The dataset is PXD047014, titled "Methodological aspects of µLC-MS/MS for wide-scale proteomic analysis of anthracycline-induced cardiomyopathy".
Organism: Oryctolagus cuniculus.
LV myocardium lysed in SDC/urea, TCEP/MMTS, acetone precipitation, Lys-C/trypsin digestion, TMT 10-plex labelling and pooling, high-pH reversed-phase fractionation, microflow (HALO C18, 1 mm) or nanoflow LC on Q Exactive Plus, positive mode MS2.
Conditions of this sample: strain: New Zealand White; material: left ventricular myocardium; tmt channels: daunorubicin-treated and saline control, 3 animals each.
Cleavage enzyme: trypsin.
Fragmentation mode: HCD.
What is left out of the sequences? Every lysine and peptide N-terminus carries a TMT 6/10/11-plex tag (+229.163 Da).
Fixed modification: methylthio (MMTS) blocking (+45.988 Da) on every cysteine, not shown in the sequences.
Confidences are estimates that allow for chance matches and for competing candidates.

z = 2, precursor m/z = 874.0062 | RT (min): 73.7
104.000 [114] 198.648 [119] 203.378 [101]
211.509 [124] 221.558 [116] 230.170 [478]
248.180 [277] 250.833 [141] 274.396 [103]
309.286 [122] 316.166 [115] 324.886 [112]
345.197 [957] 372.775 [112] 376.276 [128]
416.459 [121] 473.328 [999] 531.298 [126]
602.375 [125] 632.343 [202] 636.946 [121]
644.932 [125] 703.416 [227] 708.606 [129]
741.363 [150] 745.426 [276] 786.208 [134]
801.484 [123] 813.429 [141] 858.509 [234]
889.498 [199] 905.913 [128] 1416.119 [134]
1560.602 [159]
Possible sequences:
1. N[+0.9840]SVTLIWTEPK (99%)
Modifications: deamidation on N1
Elemental formula: C75[13C]8H133N15[15N]2O23
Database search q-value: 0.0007
Interpreted peaks: 230.170 intact tag | 345.197 b(1) | 376.276 y(1) | 473.328 y(2) | 531.298 b(3) | 602.375 y(3) | 632.343 b(4) | 703.416 y(4) | 745.426 b(5) | 858.509 b(6) | 889.498 y(5)